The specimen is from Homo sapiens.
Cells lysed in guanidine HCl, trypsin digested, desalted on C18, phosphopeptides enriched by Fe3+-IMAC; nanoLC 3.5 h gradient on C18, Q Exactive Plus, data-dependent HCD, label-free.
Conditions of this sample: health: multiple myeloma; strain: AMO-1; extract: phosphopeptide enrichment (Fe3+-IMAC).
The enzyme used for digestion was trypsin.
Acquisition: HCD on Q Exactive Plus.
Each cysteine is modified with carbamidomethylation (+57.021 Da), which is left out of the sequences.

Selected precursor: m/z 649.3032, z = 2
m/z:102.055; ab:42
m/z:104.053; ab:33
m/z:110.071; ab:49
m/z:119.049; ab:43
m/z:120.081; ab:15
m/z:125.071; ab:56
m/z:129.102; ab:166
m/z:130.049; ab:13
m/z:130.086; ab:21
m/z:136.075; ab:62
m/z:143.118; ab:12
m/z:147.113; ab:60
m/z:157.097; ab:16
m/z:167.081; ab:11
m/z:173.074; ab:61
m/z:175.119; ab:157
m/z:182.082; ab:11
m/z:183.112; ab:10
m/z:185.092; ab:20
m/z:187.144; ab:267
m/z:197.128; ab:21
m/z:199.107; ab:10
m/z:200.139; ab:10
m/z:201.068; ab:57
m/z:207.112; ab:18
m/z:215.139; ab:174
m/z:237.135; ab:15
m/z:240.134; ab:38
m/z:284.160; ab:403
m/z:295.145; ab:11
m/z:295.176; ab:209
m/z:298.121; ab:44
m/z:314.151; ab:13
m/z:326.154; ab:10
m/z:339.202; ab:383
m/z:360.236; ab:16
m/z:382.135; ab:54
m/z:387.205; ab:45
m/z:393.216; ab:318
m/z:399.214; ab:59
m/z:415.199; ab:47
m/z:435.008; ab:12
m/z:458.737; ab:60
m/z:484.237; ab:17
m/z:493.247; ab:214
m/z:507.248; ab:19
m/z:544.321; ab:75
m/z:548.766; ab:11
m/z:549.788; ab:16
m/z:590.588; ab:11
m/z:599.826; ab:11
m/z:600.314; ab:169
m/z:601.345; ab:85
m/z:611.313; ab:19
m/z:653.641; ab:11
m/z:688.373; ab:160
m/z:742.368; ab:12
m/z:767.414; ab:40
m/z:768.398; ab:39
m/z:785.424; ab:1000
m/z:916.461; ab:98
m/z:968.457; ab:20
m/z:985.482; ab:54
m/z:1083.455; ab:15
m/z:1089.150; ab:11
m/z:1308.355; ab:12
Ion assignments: 175.119: y1+; 360.236: y3+; 544.321: y5+; 601.345: y6+; 688.373: y7+; 785.424: y8+; 393.216: y8++; 916.461: y9+; 458.737: y9++; 1083.455: y10+; 215.139: b2+; 382.135: b3+; 767.414: y8-H2O+; 768.398: y8-NH3+; 985.482: y10-H3PO4+; 493.247: y10-H3PO4++; 549.788: y11-H3PO4++; 197.128: b2-H2O+; 284.160: b3-H3PO4+; 415.199: b4-H3PO4+; 187.144: a2+; 600.314: p-H3PO4++; 157.097: internal PS-CO; 167.081: internal PS-H2O; 185.092: internal PS; 104.053: immonium M
Peptide: TLS[+79.9663]MPSGPSGKR
Confidence in the match: almost certain
Competing matches: none close
PTMs: phosphorylation on S3 | Share of listed intensity explained: 68% | Backbone bonds with an ion: 8 of 11 | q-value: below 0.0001 | Organism: Homo sapiens